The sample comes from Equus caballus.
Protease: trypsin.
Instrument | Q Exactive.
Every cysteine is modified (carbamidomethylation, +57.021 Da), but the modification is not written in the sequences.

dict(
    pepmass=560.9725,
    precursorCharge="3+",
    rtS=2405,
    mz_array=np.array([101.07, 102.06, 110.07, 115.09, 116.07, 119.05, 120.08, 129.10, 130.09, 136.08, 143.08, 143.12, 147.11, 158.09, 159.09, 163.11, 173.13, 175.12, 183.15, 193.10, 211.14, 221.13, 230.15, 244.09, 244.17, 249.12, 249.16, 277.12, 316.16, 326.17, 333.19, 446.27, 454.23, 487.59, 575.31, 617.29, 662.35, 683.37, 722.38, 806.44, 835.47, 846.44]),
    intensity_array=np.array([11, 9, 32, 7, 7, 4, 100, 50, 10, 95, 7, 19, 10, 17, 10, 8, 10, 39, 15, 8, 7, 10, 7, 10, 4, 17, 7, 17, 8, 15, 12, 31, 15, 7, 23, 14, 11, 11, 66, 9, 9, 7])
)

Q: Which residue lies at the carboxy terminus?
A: Arginine, i.e. R.

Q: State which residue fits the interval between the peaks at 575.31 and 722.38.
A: The peaks are 147.07 apart, matching phenylalanine (F) with residue mass 147.07.

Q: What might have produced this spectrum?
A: TKPIDQYIFELSAR (0.99)

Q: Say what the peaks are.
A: 101.07 (immonium Q), 102.06 (immonium E), 120.08 (immonium F), 136.08 (immonium Y), 158.09 (y1-NH3+), 175.12 (y1+), 183.15 (int PI-CO), 211.14 (int PI), 230.15 (b2+), 244.09 (int DQ), 249.12 (int FE-CO), 277.12 (int FE), 316.16 (y3-NH3+), 326.17 (int PID), 333.19 (y3+), 446.27 (y4+), 454.23 (int PIDQ), 575.31 (y5+), 617.29 (int PIDQY), 683.37 (b6+), 722.38 (y6+), 835.47 (y7+), 846.44 (b7+)